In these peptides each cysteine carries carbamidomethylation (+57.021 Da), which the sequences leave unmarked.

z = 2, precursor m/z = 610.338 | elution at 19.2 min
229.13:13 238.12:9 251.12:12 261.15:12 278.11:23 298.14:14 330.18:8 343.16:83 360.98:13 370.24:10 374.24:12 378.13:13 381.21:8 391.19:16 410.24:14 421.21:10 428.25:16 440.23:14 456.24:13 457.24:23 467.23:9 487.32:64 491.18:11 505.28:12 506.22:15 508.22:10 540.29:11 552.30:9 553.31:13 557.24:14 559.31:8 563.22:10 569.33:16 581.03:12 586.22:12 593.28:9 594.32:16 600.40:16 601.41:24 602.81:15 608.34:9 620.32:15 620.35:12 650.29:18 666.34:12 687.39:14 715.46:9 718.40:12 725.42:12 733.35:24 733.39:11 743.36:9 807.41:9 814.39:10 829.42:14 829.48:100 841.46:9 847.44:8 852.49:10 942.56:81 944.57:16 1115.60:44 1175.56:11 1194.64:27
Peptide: NYIDNLILNK [0.99]
PTMs: none; Chemical formula: C55H90N14O17; Bond coverage: 8 of 9; Measured neutral mass: 1218.661 Da
Marked peaks: {"261.15": "y2", "278.11": "b2", "343.16": "internal-IDN", "374.24": "y3", "391.19": "b3", "456.24": "internal-IDNL", "487.32": "y4", "506.22": "b4", "553.31": "y9^2", "600.40": "y5", "733.35": "b6", "829.48": "y7", "942.56": "y8"}

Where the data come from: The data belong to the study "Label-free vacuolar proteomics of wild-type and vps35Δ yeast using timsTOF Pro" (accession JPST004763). The specimen is from Saccharomyces cerevisiae. The sample: strain: BY4741; material: isolated vacuoles; genotype: vps35 deletion; time: stationary phase. Enzyme: trypsin. The instrument was timsTOF Pro.